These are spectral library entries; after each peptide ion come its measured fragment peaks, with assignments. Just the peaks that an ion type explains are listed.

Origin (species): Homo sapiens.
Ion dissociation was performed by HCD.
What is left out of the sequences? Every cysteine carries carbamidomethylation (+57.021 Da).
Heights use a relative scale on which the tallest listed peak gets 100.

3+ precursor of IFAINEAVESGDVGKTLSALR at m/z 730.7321
120.081 (41) [immonium F]
143.118 (9) [internal AV-CO]
157.134 (17) [internal AI-CO]
171.113 (8) [internal AV]
175.119 (31) [y1]
185.129 (8) [internal AI]
191.119 (6) [internal FA-CO]
216.099 (9) [internal NE-CO]
219.113 (11) [internal FA]
228.134 (12) [internal IN]
229.119 (7) [internal VE]
233.165 (95) [a2]
244.093 (40) [internal NE]
261.160 (85) [b2]
288.204 (12) [y2]
299.173 (10) [internal AIN]
300.156 (7) [internal EAV]
315.130 (41) [internal NEA]
332.197 (58) [b3]
357.178 (10) [internal INE]
414.198 (15) [internal NEAV]
423.264 (8) [y8++]
428.215 (11) [internal AINE]
446.273 (14) [y4]
559.357 (10) [y5]
602.339 (26) [y12++]
657.856 (11) [y13-H2O++]
660.403 (37) [y6]
666.860 (37) [y13++]
716.395 (26) [y14++]
751.912 (42) [y15++]
788.500 (9) [y7]
845.519 (46) [y8]
873.454 (23) [y17++]
930.000 (7) [y18++]
944.592 (32) [y9]
965.516 (26) [y19++]
1059.612 (10) [y10]
1116.637 (38) [y11]
1203.669 (69) [y12]
1314.704 (15) [y13-H2O]
1332.712 (100) [y13]
1431.776 (40) [y14]
1502.820 (22) [y15]
Posterior probability: 99%

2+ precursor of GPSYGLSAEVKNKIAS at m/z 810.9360
127.088 (9) [a2]
224.104 (12) [b3-H2O]
242.115 (15) [b3]
532.307 (11) [y5]
557.277 (32) [b6-H2O]
608.862 (10) [y12++]
660.407 (14) [y6]
690.381 (37) [y13++]
759.481 (15) [y7]
801.933 (46) [p-H2O++]
802.423 (11) [p-NH3++]
888.524 (17) [y8]
959.557 (40) [y9]
1046.590 (100) [y10]
1159.668 (11) [y11]
1216.690 (66) [y12]
Posterior probability: 99%